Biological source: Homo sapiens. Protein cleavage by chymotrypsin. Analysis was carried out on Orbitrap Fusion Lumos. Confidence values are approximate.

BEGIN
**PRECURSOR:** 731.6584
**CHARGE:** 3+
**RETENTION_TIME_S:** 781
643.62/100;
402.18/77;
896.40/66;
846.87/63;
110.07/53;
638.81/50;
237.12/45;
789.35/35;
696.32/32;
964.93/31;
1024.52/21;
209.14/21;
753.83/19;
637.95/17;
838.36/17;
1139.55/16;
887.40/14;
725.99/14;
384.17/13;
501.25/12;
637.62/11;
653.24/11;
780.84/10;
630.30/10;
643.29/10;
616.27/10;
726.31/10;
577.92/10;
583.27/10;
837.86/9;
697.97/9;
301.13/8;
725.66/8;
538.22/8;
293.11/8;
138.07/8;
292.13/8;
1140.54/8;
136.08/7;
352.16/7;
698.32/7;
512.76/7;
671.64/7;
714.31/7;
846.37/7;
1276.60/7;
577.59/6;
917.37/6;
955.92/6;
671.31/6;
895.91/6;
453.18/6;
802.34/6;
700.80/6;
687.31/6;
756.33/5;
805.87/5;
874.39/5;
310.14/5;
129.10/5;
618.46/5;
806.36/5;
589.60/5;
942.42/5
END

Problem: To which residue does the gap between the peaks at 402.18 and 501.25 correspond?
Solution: With a residue mass of 99.07, valine (V) matches the gap of 99.07.

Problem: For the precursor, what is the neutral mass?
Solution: 2191.953 Da, obtained as 3 × (m/z − 1.00728).

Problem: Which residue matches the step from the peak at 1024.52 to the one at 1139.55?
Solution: Taking the difference yields 115.03, in agreement with aspartate (D), residue mass 115.03.

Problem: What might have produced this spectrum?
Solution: TYHVDAN(+0.98)DHDQSRKSQQY
P(correct): 99%

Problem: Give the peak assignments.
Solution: 110.07 is immonium H | 136.08 is immonium Y | 237.12 is a2 | 292.13 is y2-H2O | 293.11 is y2-NH3 | 301.13 is int. YH | 310.14 is y2 | 352.16 is int. HVD | 384.17 is b3-H2O | 402.18 is b3 | 501.25 is b4 | 512.76 is y8^2+ | 616.27 is b5 | 630.30 is y10-NH3^2+ | 638.81 is y10^2+ | 643.62 is y16^3+ | 687.31 is b6 | 696.32 is y11^2+ | 725.66 is precursor-H2O^3+ | 725.99 is precursor-NH3^3+ | 753.83 is y12^2+ | 780.84 is y13-NH3^2+ | 789.35 is y13^2+ | 802.34 is b7 | 837.86 is y14-H2O^2+ | 838.36 is y14-NH3^2+ | 846.87 is y14^2+ | 887.40 is y15-H2O^2+ | 896.40 is y15^2+ | 917.37 is b8 | 942.42 is b16^2+ | 955.92 is y16-H2O^2+ | 964.93 is y16^2+ | 1024.52 is y8 | 1139.55 is y9 | 1276.60 is y10